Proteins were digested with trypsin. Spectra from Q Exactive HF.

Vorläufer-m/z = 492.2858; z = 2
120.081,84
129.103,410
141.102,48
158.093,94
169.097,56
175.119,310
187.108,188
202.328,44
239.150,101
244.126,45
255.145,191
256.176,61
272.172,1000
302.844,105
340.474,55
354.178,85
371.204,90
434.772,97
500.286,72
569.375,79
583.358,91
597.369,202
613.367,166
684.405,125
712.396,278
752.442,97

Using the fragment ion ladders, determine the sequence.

The neutral mass is 982.557 Da for the 2+ precursor at m/z 492.2858.

y fragments, read from the C-terminus, starting with one water and one proton (19.018):
y1 175.119: +156.101 = R
y2 272.172: +97.053 = P
y4 500.286: +228.114 = perhaps D + L/I, or E + V (order unknown)
y5 613.367: +113.081 = L/I
Whole peptide (MH+) minus the last y ion: 370.20 = unidentified residues

The b-ion series, read from the N-terminus, with a start of 1.007 (one proton):
b? 371.204: +370.197 = unidentified residues
b? 583.358: +212.154 = perhaps L/I + V (order unknown)
b? 712.396: +129.038 = E
Going from the last b ion to the whole peptide (MH+ minus water): 253.16 = perhaps P + R (order unknown)

Between the cleavages of b 583.358 and y 500.286, by the precursor mass: 99.07 = V

Result: [370.197 Da]LVEPR, incomplete where a mass is shown. L is written for L/I.

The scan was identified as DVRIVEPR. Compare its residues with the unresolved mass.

370.197: DVR, 370.196 by calculation
Calculated mass 982.556 Da; observed 982.557 Da.

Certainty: almost certain
Annotated peaks: 272.172 (y2), 175.119 (y1), 712.396 (b6), 255.145 (y2-NH3), 187.108 (a2), 613.367 (y5), 684.405 (a6), 434.772 (y7²⁺), 752.442 (y6-NH3), 158.093 (y1-NH3), 583.358 (b5), 371.204 (b3), 354.178 (b3-NH3), 500.286 (y4), 256.176 (internal VR)